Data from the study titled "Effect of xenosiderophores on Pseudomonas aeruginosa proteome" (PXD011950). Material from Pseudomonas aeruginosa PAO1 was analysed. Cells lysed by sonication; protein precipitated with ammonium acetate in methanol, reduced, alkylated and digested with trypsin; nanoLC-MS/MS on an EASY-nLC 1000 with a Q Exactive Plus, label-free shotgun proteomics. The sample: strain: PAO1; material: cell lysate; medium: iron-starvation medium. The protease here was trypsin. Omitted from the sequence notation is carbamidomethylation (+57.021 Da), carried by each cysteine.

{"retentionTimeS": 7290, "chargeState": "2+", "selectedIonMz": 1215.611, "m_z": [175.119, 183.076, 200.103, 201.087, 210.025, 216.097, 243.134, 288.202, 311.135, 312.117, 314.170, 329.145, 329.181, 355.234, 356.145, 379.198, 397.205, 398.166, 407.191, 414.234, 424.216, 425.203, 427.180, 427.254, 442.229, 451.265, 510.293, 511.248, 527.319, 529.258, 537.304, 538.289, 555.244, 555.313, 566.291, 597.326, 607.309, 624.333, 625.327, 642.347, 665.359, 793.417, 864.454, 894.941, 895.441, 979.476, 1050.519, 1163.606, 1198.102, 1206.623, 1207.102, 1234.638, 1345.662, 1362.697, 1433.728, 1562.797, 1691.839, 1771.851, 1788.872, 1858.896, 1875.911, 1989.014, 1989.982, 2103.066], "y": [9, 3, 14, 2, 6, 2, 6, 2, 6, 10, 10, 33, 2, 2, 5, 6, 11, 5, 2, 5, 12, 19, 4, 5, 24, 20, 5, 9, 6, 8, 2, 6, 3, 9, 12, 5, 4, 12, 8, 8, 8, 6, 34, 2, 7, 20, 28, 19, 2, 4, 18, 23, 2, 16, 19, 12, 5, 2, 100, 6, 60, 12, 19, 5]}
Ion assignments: 175.12 y1 | 288.20 y2 | 451.27 y3 | 566.29 y4 | 665.36 y5 | 793.42 y6 | 864.45 y7 | 979.48 y8 | 1050.52 y9 | 1163.61 y10 | 1234.64 y11 | 1362.70 y12 | 1433.73 y13 | 1788.87 y16 | 894.94 y16^2+ | 1875.91 y17 | 200.10 b2 | 329.15 b3 | 442.23 b4 | 555.31 b5 | 642.35 b6 | 1345.66 y12-17 | 1771.85 y16-17 | 1858.90 y17-17 | 183.08 b2-17 | 311.14 b3-18 | 312.12 b3-17 | 424.22 b4-18 | 425.20 b4-17 | 537.30 b5-18 | 538.29 b5-17 | 624.33 b6-18 | 414.23 a4 | 527.32 a5 | 1207.10 precursor-17^2+ | 201.09 int AE | 243.13 int EL | 314.17 int AEL | 356.15 int PEE | 427.18 int PEEA | 427.25 int AELL
Top candidate: QAELLSPEEAQALADAQVDYLR (confidence 0.99)
Mods: none | Chemical formula: C105H168N28O38 | Theoretical neutral mass: 2429.2074 Da | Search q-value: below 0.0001 | Species: Pseudomonas aeruginosa | Order not shown by the fragments: Q1-A2, P7-E9